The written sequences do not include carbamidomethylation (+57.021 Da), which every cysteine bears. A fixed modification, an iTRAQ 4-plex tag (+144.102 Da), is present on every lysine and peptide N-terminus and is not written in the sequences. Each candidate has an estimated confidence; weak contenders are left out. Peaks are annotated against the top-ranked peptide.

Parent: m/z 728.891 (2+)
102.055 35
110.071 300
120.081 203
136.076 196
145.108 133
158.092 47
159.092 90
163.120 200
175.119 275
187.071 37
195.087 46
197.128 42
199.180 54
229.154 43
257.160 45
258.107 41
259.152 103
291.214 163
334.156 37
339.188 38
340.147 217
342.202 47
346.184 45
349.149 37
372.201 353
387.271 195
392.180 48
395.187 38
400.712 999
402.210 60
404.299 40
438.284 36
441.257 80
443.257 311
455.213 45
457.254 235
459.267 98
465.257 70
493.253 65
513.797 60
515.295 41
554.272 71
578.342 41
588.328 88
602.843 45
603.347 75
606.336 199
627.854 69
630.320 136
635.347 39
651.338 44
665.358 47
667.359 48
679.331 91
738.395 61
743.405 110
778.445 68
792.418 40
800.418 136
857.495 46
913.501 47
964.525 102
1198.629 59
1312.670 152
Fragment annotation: y1 +R = 175.12; y3 +IV = 387.27; y5 +YD = 665.36; y6 +I = 778.45; y7 +W = 964.53; y9 +SF = 1198.63; b1 +N = 259.15; b2 +S = 346.18; b3 +F = 493.25; b4 +W = 679.33; b5 +I = 792.42; y1-NH3 = 158.09; y2-NH3 = 257.16; a3 = 465.26; a4 = 651.34; int IYD = 392.18; immonium F = 120.08; immonium Y = 136.08; immonium W = 159.09; tag ion = 145.11
Top candidate: NSFWIYDIVR
Reliability: 99%
Also possible: none
Modifications: only the fixed ones; Calculated monoisotopic mass: 1455.7632 Da; Explained intensity: 28%; Bonds covered: 7 of 9; Organism: Mus musculus; Residues whose order the peaks leave open: Y6-D7, I8-V9

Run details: In terms of species, the sample is from Mus musculus. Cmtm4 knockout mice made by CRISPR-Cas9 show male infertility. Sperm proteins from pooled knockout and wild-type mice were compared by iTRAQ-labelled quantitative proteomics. Sample details: material: sperm; itraq mix: Cmtm4 knockout and wild type. The proteins were cleaved with trypsin. Acquisition instrument: Q Exactive.